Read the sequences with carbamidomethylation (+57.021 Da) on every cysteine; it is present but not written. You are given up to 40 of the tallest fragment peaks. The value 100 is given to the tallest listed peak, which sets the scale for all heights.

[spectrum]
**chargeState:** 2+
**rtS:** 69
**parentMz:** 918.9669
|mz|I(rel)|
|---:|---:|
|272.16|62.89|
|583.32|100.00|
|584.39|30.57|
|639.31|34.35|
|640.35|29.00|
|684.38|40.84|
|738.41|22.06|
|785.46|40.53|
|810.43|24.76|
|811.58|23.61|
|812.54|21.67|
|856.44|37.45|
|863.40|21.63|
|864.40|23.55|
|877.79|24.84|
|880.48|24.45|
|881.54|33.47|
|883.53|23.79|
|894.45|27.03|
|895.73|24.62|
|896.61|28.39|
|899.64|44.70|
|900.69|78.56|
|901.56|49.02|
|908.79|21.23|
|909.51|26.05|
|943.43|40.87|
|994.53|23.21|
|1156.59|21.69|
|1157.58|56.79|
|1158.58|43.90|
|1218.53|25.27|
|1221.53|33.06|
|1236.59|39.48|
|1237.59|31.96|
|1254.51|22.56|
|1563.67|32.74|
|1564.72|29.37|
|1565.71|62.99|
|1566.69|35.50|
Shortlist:
* LP(ox)IYLDYSATTPVDPR | 0.35
* none of these | 0.65
Annotated peaks: 272.16 y2 +PR | 583.32 y5 +PVD | 684.38 y6 +T | 785.46 y7 +T | 856.44 y8 +A | 943.43 y9 +S | 1221.53 y11 +DY | 894.45 b7 | 1254.51 b11 | 1565.71 b14 +PVD | 1236.59 b11-H2O | 584.39 y5 M+1 | 1237.59 b11-H2O M+1 | 1566.69 b14 M+1

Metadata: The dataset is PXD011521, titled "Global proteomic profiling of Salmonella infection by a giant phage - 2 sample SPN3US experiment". Proteins were digested with trypsin. The instrument used was LTQ Orbitrap Velos. The fragment scans are low resolution (about ±0.5 m/z).